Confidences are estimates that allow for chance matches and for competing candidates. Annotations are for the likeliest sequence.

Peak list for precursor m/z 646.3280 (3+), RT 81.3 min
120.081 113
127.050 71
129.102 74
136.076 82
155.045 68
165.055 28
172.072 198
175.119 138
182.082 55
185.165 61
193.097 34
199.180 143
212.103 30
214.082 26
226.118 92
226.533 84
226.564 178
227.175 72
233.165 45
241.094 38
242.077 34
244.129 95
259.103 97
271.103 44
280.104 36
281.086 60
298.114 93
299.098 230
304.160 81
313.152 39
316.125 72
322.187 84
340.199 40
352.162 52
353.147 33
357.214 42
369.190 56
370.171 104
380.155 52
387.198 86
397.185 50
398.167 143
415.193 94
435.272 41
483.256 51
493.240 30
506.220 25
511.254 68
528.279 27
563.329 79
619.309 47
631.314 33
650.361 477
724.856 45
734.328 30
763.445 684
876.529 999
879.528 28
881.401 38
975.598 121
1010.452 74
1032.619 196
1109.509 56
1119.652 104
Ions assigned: 175.12 y1 +R | 304.16 y2 +E | 506.22 y4 +SD | 619.31 y5 +I | 734.33 y6 +D | 881.40 y7 +F | 1010.45 y8 +E | 1109.51 y9 +V | 724.86 y12^2+ +PNK | 227.18 b2 +IL | 199.18 a2 | 120.08 imm F
Candidates, best first:
1) ILFDPNKVEFDISDER - 0.90
Modified residues: none; Calculated monoisotopic mass: 1935.9578 Da; Bonds covered: 10 of 15; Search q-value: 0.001; Protein: ATP-binding protein (Ferpe_1580, H9UDQ1)
Another precursor seems to contribute: GNSGVILSQIFR/2 at m/z 645.86, with 172.07 b2 | 259.10 b3 | 316.13 b4 | 322.19 y2 | 415.19 b5 | 435.27 y3 | 528.28 b6 | 563.33 y4 | 650.36 y5 | 763.45 y6 | 876.53 y7 | 975.60 y8 | 1032.62 y9 | 1119.65 y10

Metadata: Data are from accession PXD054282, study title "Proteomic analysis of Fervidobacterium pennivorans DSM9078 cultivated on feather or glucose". Derived from Fervidobacterium pennivorans DSM 9078. Protease for the digest: trypsin. The peptides were measured on Orbitrap Exploris 480.